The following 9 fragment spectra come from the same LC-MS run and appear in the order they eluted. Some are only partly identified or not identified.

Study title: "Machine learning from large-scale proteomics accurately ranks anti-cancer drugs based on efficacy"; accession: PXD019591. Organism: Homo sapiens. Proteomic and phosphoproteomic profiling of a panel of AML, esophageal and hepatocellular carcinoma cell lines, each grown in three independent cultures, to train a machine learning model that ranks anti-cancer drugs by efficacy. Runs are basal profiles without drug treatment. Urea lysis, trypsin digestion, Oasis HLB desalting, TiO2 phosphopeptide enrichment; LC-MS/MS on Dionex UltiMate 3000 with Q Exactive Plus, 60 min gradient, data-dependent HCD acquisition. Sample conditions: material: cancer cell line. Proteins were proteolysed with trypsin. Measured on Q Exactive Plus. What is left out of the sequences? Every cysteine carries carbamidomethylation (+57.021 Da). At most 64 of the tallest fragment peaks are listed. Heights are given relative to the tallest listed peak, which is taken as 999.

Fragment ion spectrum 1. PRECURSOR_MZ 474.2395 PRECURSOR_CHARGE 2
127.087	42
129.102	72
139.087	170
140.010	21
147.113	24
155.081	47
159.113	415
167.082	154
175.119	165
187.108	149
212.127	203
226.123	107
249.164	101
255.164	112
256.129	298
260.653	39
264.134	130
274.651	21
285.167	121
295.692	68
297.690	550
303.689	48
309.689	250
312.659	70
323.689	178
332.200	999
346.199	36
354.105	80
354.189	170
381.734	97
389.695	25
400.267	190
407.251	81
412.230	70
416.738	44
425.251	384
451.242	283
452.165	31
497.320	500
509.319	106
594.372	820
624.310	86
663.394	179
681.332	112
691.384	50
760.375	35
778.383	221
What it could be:
- SVS[+79.9663]PPPKR (99%)
Modified residues: phosphorylation on S3
Fragment annotation: 332.200 y_6-H3PO4++, 594.372 y_5+, 297.690 y_5++, 497.320 y_4+, 159.113 a_2+, 425.251 prec-H3PO4++, 256.129 b_3-H3PO4+, 400.267 y_3+, 663.394 y_6-H3PO4+, 175.119 y_1+, 187.108 b_2+, 249.164 y_4++, 381.734 y_7-H3PO4++, 354.105 b_3+

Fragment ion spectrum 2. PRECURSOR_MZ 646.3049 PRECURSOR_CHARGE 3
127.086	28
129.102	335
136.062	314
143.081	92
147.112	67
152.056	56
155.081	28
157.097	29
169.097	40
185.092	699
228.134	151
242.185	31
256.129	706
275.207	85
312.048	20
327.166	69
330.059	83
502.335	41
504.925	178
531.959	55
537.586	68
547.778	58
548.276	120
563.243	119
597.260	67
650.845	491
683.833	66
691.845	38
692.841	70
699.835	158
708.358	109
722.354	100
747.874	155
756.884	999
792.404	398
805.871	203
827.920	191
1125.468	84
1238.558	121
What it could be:
- [+42.0106]-AAAAPDSRVS[+79.9663]EEENLKK (55%)
- [+42.0106]-AAAAPDS[+79.9663]RVSEEENLKK (40%)
Same sequence; the site is what is uncertain.
Fragment annotation (best match): 756.884 y_13-H3PO4++, 256.129 b_3+, 185.092 b_2+, 650.845 y_11-H3PO4++, 792.404 y_14-H3PO4++, 129.102 y_1-H2O+, 805.871 y_13++, 827.920 y_15-H3PO4++, 699.835 y_11++, 228.134 a_3+, 708.358 y_12-H3PO4++, 143.081 int(AA), 275.207 y_2+, 327.166 b_4+, 147.112 y_1+, 502.335 y_4+, 169.097 int(AP), 242.185 int(LK), 157.097 a_2+

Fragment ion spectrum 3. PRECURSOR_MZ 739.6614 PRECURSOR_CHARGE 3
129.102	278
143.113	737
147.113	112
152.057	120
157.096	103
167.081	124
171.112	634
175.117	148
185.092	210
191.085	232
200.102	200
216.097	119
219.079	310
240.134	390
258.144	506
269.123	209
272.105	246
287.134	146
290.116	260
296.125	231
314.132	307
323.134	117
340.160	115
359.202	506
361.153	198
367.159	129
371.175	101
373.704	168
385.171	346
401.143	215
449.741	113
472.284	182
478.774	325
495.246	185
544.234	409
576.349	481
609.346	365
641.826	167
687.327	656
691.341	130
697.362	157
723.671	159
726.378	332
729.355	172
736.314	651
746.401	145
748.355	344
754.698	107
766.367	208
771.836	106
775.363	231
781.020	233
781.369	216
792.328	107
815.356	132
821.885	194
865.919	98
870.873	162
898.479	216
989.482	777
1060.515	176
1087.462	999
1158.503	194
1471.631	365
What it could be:
- VASMAQSAPSEAPSCS[+79.9663]PFGKK (90%)
- VASMAQSAPSEAPS[+79.9663]CSPFGKK (5%)
Same sequence; the site is what is uncertain.
Modified residues: phosphorylation on S16
Fragment annotation (best match): 1087.462 y_9+, 989.482 y_9-H3PO4+, 687.327 y_13-H3PO4++, 736.314 y_13++, 171.112 b_2+, 258.144 b_3+, 576.349 y_5+, 544.234 y_9++, 240.134 b_3-H2O+, 1471.631 y_13+, 385.171 int(APSE), 219.079 int(SM), 314.132 int(PSE), 129.102 y_1-H2O+, 290.116 int(ASM), 272.105 int(ASM-H2O), 191.085 int(SM-CO), 296.125 int(PSE-H2O), 185.092 int(PS), 269.123 int(AQS-H2O), 766.367 y_15-H3PO4++, 200.102 int(AQ), 361.153 int(ASMA), 1158.503 y_10+, 495.246 y_9-H3PO4++, 1060.515 y_10-H3PO4+, 870.873 y_16-NH3++, 287.134 int(AQS), 815.356 y_15++, 167.081 int(PS-H2O), 216.097 int(QS), 147.113 y_1+, 771.836 y_14++, 157.096 int(PS-CO), 371.175 b_4-H2O+, 865.919 y_17-H3PO4++

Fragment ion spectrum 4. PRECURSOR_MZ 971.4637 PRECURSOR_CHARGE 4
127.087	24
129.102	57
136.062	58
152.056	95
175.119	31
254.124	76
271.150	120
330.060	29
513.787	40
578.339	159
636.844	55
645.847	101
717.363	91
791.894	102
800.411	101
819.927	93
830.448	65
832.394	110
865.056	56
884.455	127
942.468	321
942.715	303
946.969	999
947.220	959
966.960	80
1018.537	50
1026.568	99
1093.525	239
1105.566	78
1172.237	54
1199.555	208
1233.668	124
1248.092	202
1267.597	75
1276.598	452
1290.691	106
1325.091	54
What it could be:
- NRPPLPAGTNSKGPPDFSS[+79.9663]DEEREPTPVLGSGAAAAGR (45%)
- NRPPLPAGTNSKGPPDFS[+79.9663]SDEEREPTPVLGSGAAAAGR (40%)
Same sequence; the site is what is uncertain.
Fragment annotation (best match): 946.969 prec-H3PO4++++, 947.220 prec-H3PO4++++ isotope, 1276.598 y_26-H3PO4++, 1093.525 y_22-H3PO4++, 1199.555 y_24-H3PO4++, 1248.092 y_25-H3PO4++, 578.339 b_5+, 884.455 y_18++, 1233.668 b_12+, 271.150 b_2+, 1290.691 b_13+, 791.894 b_16-NH3++, 800.411 b_16++, 645.847 b_13++, 1026.568 y_12+, 819.927 y_17++, 717.363 y_9+, 966.960 prec-H2O++++, 1105.566 b_11+, 254.124 b_2-NH3+, 830.448 y_10+, 865.056 y_25+++, 636.844 b_13-H2O++, 1018.537 b_10+, 513.787 y_12++, 175.119 y_1+

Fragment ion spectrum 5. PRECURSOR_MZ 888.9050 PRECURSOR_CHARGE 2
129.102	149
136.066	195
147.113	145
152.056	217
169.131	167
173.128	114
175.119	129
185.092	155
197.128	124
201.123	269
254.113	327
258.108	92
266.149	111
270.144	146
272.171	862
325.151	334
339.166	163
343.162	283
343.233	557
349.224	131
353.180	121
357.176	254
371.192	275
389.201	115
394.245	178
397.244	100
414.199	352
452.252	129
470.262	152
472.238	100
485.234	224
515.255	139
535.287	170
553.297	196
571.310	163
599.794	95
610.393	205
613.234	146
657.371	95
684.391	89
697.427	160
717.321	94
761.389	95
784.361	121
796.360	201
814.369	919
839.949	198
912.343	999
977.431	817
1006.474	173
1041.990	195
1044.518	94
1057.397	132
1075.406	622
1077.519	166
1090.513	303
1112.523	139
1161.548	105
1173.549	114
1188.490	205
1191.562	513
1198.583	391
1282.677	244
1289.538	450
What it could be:
- VTSSITIYPSDSSS[+79.9663]PR (90%)
- VTSSITIYPSDS[+79.9663]SSPR (5%)
Same sequence; the site is what is uncertain.
Modified residues: phosphorylation on S14
Fragment annotation (best match): 912.343 y_8+, 814.369 y_8-H3PO4+, 272.171 y_2+, 977.431 y_9-H3PO4+, 1075.406 y_9+, 1191.562 y_11-H3PO4+, 1289.538 y_11+, 1090.513 y_10-H3PO4+, 201.123 b_2+, 357.176 b_4-H2O+, 1188.490 y_10+, 571.310 b_6-H2O+, 185.092 int(PS), 470.262 b_5-H2O+, 270.144 b_3-H2O+, 613.234 y_5+, 515.255 y_5-H3PO4+, 1057.397 y_9-H2O+, 175.119 y_1+, 389.201 int(TSSI), 173.128 a_2+, 717.321 y_7-H3PO4+, 684.391 b_7-H2O+

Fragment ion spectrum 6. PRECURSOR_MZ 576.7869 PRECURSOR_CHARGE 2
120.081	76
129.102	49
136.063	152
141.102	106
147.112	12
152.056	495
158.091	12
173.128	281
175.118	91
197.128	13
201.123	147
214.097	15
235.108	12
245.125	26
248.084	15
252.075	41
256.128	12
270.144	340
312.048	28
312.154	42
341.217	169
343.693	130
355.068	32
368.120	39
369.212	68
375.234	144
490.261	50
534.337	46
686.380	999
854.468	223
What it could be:
- SLS[+79.9663]VPVDLSR (99%)
Modified residues: phosphorylation on S3
Fragment annotation: 686.380 y_6+, 270.144 b_3-H3PO4+, 173.128 a_2+, 854.468 y_8-H3PO4+, 201.123 b_2+, 375.234 y_3+, 343.693 y_6++, 175.118 y_1+, 369.212 b_4-H3PO4+, 490.261 y_4+, 312.154 int(PVD), 368.120 b_3+, 245.125 y_2-NH3+, 197.128 int(VP), 158.091 y_1-NH3+

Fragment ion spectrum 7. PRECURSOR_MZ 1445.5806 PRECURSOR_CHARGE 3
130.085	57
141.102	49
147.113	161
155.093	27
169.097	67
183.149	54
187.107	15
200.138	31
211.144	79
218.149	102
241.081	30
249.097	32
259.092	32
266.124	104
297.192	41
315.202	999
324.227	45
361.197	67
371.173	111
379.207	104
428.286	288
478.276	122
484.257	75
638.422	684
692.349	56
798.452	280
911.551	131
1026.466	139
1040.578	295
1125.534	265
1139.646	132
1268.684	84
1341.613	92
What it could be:
- HQIVTMSNDVSEEES[+79.9663]EEEEEDS[+79.9663]DEEEVELCPILPAK (75%)
- HQIVTMSNDVS[+79.9663]EEESEEEEEDS[+79.9663]DEEEVELCPILPAK (5%)
- HQIVTMSNDVS[+79.9663]EEES[+79.9663]EEEEEDSDEEEVELCPILPAK (5%)
Same sequence; the site is what is uncertain.
Fragment annotation (best match): 315.202 y_3+, 638.422 y_6+, 1040.578 y_9+, 428.286 y_4+, 798.452 y_7+, 1125.534 b_10+, 147.113 y_1+, 1026.466 b_9+, 1139.646 y_10+, 478.276 b_4+, 371.173 int(LCP), 266.124 b_2+, 379.207 b_3+, 218.149 y_2+, 1341.613 b_12+, 1268.684 y_11+, 211.144 int(PI), 484.257 int(LCPI), 169.097 int(PA), 361.197 b_3-H2O+, 130.085 y_1-NH3+, 692.349 b_6-H2O+, 183.149 int(PI-CO), 141.102 int(PA-CO), 324.227 int(PIL), 297.192 y_3-H2O+, 259.092 int(EE), 249.097 b_2-NH3+, 200.138 y_2-H2O+, 241.081 int(EE-H2O), 187.107 int(VS)

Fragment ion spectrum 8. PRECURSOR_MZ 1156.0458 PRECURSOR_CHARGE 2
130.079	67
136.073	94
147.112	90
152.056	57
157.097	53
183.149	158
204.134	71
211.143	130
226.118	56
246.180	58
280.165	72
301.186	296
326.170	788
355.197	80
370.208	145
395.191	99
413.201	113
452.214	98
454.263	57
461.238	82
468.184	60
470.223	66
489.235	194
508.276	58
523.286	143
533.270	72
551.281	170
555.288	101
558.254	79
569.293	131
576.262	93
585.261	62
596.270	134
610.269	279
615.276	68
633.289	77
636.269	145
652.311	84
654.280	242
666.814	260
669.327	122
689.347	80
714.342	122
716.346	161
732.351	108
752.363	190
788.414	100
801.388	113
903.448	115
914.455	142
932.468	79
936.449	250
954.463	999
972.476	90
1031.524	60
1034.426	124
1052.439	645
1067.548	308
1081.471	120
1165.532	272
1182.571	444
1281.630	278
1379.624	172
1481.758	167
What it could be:
- VGSPLDYSLVDLPSTNGQS[+79.9663]PGK (99%)
Modified residues: phosphorylation on S19
Fragment annotation: 954.463 y_10-H3PO4+, 326.170 int(PLD), 1052.439 y_10+, 1182.571 y_12-H3PO4+, 1067.548 y_11-H3PO4+, 301.186 y_3+, 1281.630 y_13-H3PO4+, 1165.532 y_11+, 489.235 int(PLDY), 1379.624 y_13+, 551.281 b_6-H2O+, 1481.758 y_15-H3PO4+, 183.149 int(PL-CO), 370.208 y_4-H3PO4+, 914.455 b_9-H2O+, 569.293 b_6+, 211.143 int(PL), 1034.426 y_10-H2O+, 669.327 y_7-H3PO4+, 714.342 b_7-H2O+, 413.201 int(SPLD), 732.351 b_7+, 555.288 y_6-H3PO4+, 576.262 int(PLDYS), 147.112 y_1+, 355.197 int(GSPL), 689.347 int(PLDYSL), 932.468 b_9+, 204.134 y_2+, 585.261 int(PSTNGQ), 1031.524 b_10+, 468.184 y_4+, 454.263 b_5+, 226.118 b_3-H2O+, 157.097 b_2+

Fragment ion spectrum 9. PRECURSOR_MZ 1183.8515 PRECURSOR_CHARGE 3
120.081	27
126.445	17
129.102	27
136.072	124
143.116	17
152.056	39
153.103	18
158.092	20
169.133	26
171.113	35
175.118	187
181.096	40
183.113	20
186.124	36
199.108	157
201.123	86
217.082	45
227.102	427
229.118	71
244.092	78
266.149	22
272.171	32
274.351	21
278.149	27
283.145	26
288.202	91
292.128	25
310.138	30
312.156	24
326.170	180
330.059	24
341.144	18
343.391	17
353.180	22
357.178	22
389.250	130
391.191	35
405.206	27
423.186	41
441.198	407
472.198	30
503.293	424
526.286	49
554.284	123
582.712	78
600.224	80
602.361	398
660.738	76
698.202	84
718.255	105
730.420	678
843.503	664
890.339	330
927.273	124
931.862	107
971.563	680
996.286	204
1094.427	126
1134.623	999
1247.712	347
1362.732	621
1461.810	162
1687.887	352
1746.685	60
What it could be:
- KGS[+79.9663]DDDGGDS[+79.9663]PVQDIDTPEVDLYQLQVNTLR (98%)
Modified residues: phosphorylation on S3 and phosphorylation on S10
Fragment annotation: 1134.623 y_9+, 971.563 y_8+, 730.420 y_6+, 843.503 y_7+, 1362.732 y_11+, 227.102 int(PE), 503.293 y_4+, 441.198 int(PEVD), 602.361 y_5+, 1687.887 y_14+, 1247.712 y_10+, 996.286 b_10-H3PO4+, 175.118 y_1+, 326.170 int(PEV), 1461.810 y_12+, 199.108 int(TP), 389.250 y_3+, 927.273 b_9+, 554.284 int(PEVDL), 718.255 b_14-H3PO4++, 288.202 y_2+, 201.123 int(DI-CO), 698.202 b_6+, 600.224 b_6-H3PO4+, 244.092 int(QD), 660.738 b_13-H3PO4++, 229.118 int(DI), 217.082 int(DT), 181.096 int(TP-H2O), 186.124 b_2+, 171.113 int(TP-CO), 292.128 int(YQ), 357.178 int(QDI), 158.092 y_1-NH3+